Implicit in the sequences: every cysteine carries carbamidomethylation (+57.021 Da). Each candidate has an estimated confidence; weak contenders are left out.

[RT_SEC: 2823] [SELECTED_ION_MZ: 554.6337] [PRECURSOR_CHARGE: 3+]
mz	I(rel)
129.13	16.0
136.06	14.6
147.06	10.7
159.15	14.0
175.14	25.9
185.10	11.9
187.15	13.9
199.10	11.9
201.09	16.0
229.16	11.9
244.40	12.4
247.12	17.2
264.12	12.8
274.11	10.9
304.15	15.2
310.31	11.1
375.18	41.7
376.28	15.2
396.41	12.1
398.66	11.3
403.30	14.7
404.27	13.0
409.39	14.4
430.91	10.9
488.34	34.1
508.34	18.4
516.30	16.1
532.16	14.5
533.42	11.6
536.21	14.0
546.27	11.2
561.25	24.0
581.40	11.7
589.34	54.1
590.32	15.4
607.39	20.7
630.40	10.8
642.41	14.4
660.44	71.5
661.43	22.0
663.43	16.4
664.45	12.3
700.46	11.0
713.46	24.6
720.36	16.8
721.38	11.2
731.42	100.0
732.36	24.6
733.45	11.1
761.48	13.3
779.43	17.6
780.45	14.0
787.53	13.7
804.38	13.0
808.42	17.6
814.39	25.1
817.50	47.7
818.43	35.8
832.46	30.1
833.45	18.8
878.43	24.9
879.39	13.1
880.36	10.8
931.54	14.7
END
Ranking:
1. GKDFLPSSVAATLAER | 99%
Modified residues: none
Monoisotopic mass: 1660.8784 Da
Mass error: +0.5 ppm
Matched intensity: 46%
Bonds covered: 9 of 15
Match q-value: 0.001
Neutral mass: 1660.879 Da
Peak identities:
175.14 → y1
304.15 → y2
375.18 → y3
376.28 → y3 isotope
488.34 → y4
561.25 → b5
589.34 → y5
590.32 → y5 isotope
630.40 → a6
642.41 → y6-H2O
660.44 → y6
661.43 → y6 isotope
713.46 → y7-H2O
731.42 → y7
732.36 → y7 isotope
814.39 → b8-H2O
832.46 → b8
833.45 → b8 isotope
931.54 → b9

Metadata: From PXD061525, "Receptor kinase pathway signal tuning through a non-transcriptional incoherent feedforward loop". The sample was prepared from Arabidopsis thaliana. The study asks how CLE45 peptide signalling through the receptor kinase BAM3 regulates its downstream effector MAKR5 in Arabidopsis vascular development. MAKR5-GFP was immunoprecipitated from wild-type or bam3-2 backgrounds after mock or CLE45 treatment in three experiments (roots, seedlings, VISUAL-assay cotyledons). Interactors and MAKR5 phosphorylation were analysed by LC-MS/MS. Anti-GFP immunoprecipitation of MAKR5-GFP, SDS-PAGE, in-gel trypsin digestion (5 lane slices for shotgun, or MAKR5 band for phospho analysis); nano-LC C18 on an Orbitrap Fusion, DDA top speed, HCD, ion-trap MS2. Sample details: treatment: CLE45 peptide; material: roots; dose: 20 nM; time: 3 h treatment; extract: anti-GFP immunoprecipitate, gel lane 15-250 kDa. The digest was prepared with trypsin. Source instrument: Orbitrap Fusion. The fragment scans are low resolution (about ±0.5 m/z).